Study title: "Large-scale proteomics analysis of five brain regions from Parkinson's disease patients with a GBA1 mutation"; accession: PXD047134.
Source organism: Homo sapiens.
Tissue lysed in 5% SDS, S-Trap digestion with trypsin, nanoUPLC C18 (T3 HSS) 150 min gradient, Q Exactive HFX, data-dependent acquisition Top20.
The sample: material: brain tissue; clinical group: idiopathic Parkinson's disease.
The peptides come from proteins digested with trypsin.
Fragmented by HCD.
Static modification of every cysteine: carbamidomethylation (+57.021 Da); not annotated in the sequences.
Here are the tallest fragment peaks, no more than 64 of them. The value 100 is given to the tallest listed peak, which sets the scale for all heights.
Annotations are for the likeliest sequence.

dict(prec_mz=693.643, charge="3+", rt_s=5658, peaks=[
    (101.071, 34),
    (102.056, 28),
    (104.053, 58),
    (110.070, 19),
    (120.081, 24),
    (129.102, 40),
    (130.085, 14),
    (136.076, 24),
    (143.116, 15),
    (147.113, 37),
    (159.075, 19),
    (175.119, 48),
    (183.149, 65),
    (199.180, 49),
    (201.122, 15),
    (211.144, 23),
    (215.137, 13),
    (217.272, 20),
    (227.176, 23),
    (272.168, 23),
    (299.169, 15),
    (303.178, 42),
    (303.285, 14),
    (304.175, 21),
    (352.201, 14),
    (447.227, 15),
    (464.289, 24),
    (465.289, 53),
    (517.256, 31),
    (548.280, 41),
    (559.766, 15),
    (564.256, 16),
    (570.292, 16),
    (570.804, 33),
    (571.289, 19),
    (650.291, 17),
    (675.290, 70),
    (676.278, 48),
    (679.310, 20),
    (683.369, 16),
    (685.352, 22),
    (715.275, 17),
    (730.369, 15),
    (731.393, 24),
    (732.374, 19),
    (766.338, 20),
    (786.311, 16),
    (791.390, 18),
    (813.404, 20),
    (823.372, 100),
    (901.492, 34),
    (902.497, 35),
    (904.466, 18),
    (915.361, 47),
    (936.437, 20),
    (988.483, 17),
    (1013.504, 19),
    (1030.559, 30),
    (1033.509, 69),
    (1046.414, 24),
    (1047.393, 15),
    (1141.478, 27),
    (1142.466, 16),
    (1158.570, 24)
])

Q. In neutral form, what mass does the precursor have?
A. Subtract 1.00728 from the m/z and multiply the result by 3: 2077.907 Da.

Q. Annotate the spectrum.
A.
  101.07 imm. Q
  102.06 imm. E
  104.05 imm. M
  175.12 y_1
  447.23 y_4
  517.26 y_10²⁺
  548.28 y_5
  679.31 y_6
  715.28 b_7
  766.34 y_7
  786.31 b_8
  823.37 y_8
  915.36 b_9
  936.44 y_9
  1033.51 y_10
  1046.41 b_10

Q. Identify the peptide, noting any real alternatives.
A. SPEDSQAAEMPIGSMTASNR - 99%

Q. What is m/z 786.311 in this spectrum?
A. The peak at m/z 786.311 comes from b_8, that is, the first 8 residues (SPEDSQAA), charge 1+.

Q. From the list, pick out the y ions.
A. y1, y4, y5, y6, y7, y8, y9 and y10.

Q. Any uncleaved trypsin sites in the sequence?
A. None present.

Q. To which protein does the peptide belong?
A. Zinc transporter ZIP12 (SLC39A12, Q504Y0), residues 513 to 532.